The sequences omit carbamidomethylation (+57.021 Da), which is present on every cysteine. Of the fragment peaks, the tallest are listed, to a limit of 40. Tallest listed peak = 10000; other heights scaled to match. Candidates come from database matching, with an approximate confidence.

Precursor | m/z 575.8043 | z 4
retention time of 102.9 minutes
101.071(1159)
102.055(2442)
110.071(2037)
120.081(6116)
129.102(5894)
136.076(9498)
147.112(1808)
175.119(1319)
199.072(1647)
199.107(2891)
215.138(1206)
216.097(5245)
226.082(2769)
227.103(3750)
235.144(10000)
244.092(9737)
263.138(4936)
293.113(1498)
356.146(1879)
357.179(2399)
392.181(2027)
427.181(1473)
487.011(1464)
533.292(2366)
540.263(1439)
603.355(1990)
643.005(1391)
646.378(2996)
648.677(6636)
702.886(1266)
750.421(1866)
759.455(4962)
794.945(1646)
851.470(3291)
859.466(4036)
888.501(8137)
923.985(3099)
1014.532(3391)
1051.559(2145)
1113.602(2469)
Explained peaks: {"102.055": "E immonium", "120.081": "F immonium", "129.102": "y(1)-H2O", "136.076": "Y immonium", "147.112": "y(1)", "199.107": "internal PE-CO", "216.097": "a(2)", "226.082": "b(2)-H2O", "227.103": "internal PE", "235.144": "internal VY-CO", "244.092": "b(2)", "263.138": "internal VY", "356.146": "internal PEE", "357.179": "b(3)", "427.181": "internal PEEA", "540.263": "internal PEEAL", "603.355": "y(5)", "648.677": "y(16)+++", "702.886": "y(11)++", "750.421": "y(6)", "794.945": "y(13)++", "851.470": "y(7)", "859.466": "y(14)++", "923.985": "y(15)++", "1014.532": "y(8)", "1113.602": "y(9)"}
Proposed peptide: NEIPEEALYKVYTFNSVRK
Probability correct: 0.99
Modifications: none | Formula: C105H162N26O32 | Monoisotopic mass: 2299.1848 Da | Mass error: +1.4 ppm | Cleavages seen: 12 of 18 | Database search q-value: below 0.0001 | Neutral mass: 2299.188 Da | Stretches of unproven order: N1-E2, A7-L8, Y9-K10, N15-R18

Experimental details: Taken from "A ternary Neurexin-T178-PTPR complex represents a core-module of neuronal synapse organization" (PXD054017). Organisms in this study: Mus musculus and Rattus norvegicus. Sample details: material: brain membrane fraction; treatment: none (input membranes); method: Q Exactive HF-X, HCD top25. Cleaved with trypsin. Fragmentation = HCD.